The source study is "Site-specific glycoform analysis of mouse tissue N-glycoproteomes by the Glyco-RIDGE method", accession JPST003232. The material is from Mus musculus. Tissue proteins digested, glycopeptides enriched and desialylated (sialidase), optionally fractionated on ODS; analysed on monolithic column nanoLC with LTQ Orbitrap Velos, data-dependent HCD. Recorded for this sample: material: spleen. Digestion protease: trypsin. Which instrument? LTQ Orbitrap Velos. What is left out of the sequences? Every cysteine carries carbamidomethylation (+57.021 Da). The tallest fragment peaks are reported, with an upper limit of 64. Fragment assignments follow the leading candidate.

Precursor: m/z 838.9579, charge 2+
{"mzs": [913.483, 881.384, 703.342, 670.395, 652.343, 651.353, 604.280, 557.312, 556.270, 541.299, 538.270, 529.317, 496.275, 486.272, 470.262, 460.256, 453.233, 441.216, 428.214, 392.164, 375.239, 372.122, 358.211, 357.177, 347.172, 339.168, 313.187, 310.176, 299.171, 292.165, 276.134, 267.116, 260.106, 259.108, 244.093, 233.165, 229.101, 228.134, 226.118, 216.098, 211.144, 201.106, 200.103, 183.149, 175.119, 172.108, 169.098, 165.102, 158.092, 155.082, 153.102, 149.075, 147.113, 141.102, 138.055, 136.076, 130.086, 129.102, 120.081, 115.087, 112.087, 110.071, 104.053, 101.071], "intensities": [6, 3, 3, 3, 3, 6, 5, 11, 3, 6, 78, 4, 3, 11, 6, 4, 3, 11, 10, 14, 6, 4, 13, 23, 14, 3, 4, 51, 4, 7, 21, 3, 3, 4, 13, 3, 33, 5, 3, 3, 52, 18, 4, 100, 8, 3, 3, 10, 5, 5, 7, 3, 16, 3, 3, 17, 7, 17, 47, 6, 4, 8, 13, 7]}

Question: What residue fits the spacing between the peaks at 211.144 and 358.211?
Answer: Difference 147.067, in line with phenylalanine (F) (residue mass 147.068).

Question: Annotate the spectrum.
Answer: y1+ (147.113); y2+ (310.176); y3+ (441.216); y4+ (538.270); y5+ (651.353); b2+ (211.144); b3+ (358.211); b4+ (486.272); b5+ (557.312); b6+ (670.395); b8+ (913.483); y1-H2O+ (129.102); y1-NH3+ (130.086); y2-H2O+ (292.165); a2+ (183.149); a5+ (529.317); int(QA-CO) (172.108); int(QA) (200.103); int(PM-CO) (201.106); int(NE-CO) (216.098); int(LN) (228.134); int(PM) (229.101); int(NE) (244.093); int(FQ) (276.134); int(ALN) (299.171); int(QAL) (313.187); int(LNE-H2O) (339.168); int(FQA) (347.172); int(LNE) (357.177); int(PMY) (392.164); int(ALNE) (428.214); int(IFQA) (460.256); int(LNEL) (470.262); imm(Q) (101.071); imm(M) (104.053); imm(F) (120.081); imm(Y) (136.076)

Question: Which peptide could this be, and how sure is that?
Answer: PIFQALNELIPMYK (confidence 0.99)

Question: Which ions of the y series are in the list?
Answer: y1, y2, y3, y4 and y5.

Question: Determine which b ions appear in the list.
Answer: b2, b3, b4, b5, b6 and b8.

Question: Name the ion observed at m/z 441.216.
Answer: m/z 441.216 is identified as y3+, representing the last 3 residues (MYK), charge 1+.

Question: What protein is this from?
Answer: Endoplasmic reticulum aminopeptidase 1 (Erap1, Q9EQH2), residues 661 to 674.